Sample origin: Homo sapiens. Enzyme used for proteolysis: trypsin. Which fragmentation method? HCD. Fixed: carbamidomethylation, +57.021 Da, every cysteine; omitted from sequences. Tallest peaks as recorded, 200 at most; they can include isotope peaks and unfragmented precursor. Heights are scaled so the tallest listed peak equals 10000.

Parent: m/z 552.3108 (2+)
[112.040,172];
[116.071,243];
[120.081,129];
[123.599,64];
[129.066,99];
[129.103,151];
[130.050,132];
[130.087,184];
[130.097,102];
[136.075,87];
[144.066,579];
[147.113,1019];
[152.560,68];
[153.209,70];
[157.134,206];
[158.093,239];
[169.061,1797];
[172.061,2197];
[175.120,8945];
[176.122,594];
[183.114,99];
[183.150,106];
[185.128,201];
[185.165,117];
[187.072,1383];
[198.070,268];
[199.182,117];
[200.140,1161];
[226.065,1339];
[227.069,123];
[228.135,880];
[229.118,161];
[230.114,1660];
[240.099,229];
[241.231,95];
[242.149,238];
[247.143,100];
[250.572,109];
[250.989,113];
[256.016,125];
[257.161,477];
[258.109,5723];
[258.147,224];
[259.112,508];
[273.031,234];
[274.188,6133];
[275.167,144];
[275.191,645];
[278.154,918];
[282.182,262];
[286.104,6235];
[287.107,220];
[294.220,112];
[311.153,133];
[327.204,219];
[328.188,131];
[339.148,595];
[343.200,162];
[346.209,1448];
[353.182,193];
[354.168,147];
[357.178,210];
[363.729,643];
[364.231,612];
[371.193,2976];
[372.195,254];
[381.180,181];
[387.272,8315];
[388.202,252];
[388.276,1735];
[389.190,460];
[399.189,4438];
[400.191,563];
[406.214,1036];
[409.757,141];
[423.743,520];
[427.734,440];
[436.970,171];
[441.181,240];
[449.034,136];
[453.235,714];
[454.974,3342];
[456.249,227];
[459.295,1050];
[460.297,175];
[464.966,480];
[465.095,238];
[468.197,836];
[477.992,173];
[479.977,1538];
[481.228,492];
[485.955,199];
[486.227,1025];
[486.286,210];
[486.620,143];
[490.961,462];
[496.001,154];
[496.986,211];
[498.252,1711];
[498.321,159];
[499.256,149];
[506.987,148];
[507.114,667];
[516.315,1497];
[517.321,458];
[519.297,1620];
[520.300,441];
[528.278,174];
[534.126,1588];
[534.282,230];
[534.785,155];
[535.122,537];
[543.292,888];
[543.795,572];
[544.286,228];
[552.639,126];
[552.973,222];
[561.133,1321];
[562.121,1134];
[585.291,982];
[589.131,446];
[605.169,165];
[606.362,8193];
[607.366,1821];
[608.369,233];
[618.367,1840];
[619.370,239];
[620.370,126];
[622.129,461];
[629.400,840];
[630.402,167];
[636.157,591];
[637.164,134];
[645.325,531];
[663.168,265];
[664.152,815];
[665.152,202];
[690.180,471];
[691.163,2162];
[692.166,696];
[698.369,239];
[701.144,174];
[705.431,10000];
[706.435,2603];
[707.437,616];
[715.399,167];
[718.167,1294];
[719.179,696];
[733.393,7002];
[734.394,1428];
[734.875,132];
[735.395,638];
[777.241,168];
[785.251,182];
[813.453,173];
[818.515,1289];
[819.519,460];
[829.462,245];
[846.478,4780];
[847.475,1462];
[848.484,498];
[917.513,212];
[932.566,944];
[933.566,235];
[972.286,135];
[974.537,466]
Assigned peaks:
y1 +K	147.113
y3 +AQ	346.209
y4 +L	459.295
y5 +F	606.362
y6 +V	705.431
y7 +L	818.515
y7 2+	409.757
y8 +N	932.566
b1 +(+42.01)-E	172.061
b2 +N	286.104
b3 +L	399.189
b4 +V	498.252
b5 +F	645.325
y1-H2O	129.103
y1-NH3	130.087
y2-H2O	257.161
y2-NH3	258.147
b3-H2O	381.180
b4-NH3	481.228
a1	144.066
a2	258.109
a3	371.193
int(NLV)	327.204
Imm-F	120.081
a2 iso1	259.112
b2 iso1	287.107
a3 iso1	372.195
b3 iso1	400.191
y4 iso1	460.297
b4 iso1	499.256
y5 iso1	607.366
y5 iso2	608.369
y6 iso1	706.435
y6 iso2	707.437
y7 iso1	819.519
y8 iso1	933.566
Candidate sequences:
  (+42.01)-ENLVFLAQK (0.99)
Mods: acetylation on the N-terminus
Calculated monoisotopic mass: 1102.6023 Da
Backbone bonds with an ion: 7 of 8
Observed mass: 1102.607 Da